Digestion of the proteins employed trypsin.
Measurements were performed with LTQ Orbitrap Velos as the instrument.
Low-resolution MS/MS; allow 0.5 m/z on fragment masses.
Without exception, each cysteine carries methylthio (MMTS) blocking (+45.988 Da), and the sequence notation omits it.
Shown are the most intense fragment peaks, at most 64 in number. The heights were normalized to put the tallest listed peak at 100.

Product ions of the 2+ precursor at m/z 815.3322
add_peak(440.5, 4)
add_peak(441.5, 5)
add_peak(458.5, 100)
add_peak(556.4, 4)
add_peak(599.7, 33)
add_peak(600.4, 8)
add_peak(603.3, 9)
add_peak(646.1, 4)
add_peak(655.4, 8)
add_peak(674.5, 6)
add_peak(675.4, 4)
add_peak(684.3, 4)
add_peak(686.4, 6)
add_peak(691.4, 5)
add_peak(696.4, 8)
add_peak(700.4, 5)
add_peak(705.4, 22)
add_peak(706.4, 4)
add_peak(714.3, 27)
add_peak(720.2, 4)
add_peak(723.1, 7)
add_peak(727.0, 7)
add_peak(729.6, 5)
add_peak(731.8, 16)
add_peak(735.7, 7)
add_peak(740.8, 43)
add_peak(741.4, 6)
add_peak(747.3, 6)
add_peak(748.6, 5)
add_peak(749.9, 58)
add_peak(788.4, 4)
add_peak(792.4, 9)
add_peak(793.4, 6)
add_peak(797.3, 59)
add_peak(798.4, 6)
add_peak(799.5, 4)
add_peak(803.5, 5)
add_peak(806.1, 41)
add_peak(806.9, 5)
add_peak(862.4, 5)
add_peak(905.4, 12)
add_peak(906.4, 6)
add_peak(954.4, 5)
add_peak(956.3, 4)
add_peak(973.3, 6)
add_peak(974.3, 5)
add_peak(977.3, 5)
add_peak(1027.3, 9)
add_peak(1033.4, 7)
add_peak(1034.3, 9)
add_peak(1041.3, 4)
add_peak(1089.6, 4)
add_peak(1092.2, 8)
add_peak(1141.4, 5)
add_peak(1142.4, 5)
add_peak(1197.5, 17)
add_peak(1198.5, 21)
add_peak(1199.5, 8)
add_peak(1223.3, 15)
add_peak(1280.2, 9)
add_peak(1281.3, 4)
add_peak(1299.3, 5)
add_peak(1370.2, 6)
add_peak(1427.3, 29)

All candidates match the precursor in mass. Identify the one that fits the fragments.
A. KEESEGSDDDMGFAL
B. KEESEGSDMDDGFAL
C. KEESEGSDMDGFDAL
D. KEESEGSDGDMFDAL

A; KEESEGSDDDMGFAL. Counting the matched b and y ions gives 11 for A, 9 for B, 7 for C and 8 for D.

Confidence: confident
Peak assignments: 749.9 b14^2 | 740.8 b14-H2O^2 | 806.1 precursor-H2O^2 | 1427.3 b13 | 714.3 b13^2 | 1223.3 b11 | 1027.3 y10 | 603.3 b5 or b11-H2O^2 | 1280.2 b12 | 1092.2 b10 | 977.3 b9 | 1281.3 b12 13C